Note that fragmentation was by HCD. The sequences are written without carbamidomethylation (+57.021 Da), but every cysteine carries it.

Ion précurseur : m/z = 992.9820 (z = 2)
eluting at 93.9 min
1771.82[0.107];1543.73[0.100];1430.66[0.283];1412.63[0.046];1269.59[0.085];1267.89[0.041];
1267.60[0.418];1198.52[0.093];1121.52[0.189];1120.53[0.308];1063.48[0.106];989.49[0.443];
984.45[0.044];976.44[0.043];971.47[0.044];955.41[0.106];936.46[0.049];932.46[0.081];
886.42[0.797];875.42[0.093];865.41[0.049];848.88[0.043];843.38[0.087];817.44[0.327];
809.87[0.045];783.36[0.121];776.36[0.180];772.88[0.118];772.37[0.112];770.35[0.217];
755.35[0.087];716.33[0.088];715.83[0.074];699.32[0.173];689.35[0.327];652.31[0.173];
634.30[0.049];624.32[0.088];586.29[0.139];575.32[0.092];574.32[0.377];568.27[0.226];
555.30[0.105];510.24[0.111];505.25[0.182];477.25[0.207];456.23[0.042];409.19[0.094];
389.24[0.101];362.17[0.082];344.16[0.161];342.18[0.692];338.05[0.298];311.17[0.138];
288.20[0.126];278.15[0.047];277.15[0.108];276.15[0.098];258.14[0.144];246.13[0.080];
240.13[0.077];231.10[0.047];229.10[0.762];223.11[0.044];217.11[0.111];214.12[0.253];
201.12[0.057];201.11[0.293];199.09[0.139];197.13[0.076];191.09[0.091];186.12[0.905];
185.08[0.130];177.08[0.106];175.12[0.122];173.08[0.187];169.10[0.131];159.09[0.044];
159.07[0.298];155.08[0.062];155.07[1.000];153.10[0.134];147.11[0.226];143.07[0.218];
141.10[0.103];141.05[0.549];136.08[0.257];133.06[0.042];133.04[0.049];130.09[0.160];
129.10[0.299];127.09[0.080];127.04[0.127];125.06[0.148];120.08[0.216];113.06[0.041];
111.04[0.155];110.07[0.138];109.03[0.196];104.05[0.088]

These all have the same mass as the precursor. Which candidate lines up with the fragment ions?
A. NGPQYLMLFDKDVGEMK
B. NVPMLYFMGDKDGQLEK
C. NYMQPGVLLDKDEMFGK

NVPMLYFMGDKDGQLEK, listed as B. Ion types: b and y; matched: 2 for A, 21 for B and 1 for C.

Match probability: 99%
Matched peaks:
mz,ion
147.11,y1 +K
276.15,y2 +E
389.24,y3 +L
574.32,y5 +GQ
689.35,y6 +D
817.44,y7 +K
932.46,y8 +D
989.49,y9 +G
1120.53,y10 +M
1267.60,y11 +F
634.30,y11++
1430.66,y12 +Y
715.83,y12++
1543.73,y13 +L
772.37,y13++
1771.82,y15 +PM
886.42,y15++
214.12,b2 +NV
311.17,b3 +P
555.30,b5 +ML
865.41,b7 +YF
129.10,y1-H2O
130.09,y1-NH3
258.14,y2-H2O
971.47,y9-H2O
1412.63,y12-H2O
186.12,a2
984.45,prec-NH3++
342.18,int. PML
505.25,int. PMLY
652.31,int. PMLYF
783.36,int. PMLYFM
104.05,imm(M)
120.08,imm(F)
136.08,imm(Y)
716.33,y12++ M+1
772.88,y13++ M+1